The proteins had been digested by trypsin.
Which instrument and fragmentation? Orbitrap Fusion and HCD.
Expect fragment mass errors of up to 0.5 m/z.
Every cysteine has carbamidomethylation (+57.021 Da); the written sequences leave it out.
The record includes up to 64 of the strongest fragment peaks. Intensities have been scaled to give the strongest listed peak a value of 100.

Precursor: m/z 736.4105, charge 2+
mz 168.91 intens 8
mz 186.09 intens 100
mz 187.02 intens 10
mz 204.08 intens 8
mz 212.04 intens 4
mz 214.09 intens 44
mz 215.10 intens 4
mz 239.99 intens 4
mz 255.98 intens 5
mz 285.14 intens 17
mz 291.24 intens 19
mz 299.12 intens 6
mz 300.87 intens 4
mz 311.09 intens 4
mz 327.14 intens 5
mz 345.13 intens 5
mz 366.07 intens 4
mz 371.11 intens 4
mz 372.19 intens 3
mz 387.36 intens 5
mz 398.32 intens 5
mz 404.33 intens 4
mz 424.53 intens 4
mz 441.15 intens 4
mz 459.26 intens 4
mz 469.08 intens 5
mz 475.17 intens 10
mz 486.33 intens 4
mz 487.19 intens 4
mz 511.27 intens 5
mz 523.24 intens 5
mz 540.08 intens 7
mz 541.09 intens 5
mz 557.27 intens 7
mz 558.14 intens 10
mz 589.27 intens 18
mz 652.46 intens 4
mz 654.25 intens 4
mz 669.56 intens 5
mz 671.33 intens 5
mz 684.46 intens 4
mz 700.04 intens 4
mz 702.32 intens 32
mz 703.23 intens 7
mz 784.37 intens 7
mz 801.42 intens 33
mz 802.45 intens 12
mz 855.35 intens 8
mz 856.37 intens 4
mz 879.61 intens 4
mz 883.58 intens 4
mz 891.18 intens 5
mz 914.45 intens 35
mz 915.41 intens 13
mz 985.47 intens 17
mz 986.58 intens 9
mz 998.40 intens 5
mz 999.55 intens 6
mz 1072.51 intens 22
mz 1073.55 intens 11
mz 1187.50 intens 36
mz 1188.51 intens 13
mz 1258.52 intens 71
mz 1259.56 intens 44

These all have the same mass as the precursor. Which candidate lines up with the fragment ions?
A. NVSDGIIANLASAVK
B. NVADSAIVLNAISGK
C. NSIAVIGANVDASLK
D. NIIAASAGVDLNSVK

The answer is NVADSAIVLNAISGK, option B. Count the b and y ions that match: 8 for A, 18 for B, 0 for C and 1 for D.

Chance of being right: 0.99
Interpreted peaks: a2+ 186.09 | y2+ 204.08 | b2+ 214.09 | b3+ 285.14 | y3+ 291.24 | a5+ 459.26 | b5-H2O+ 469.08 | y5+ 475.17 | b6-H2O+ 540.08 | b6+ 558.14 | y6+ 589.27 | b7-NH3+ 654.25 | b7+ 671.33 | y7+ 702.32 | y7+ isotope 703.23 | y8-NH3+ 784.37 | y8+ 801.42 | y8+ isotope 802.45 | a9+ 855.35 | y9+ 914.45 | y9+ isotope 915.41 | y10+ 985.47 | y10+ isotope 986.58 | y11+ 1072.51 | y11+ isotope 1073.55 | y12+ 1187.50 | y12+ isotope 1188.51 | y13+ 1258.52 | y13+ isotope 1259.56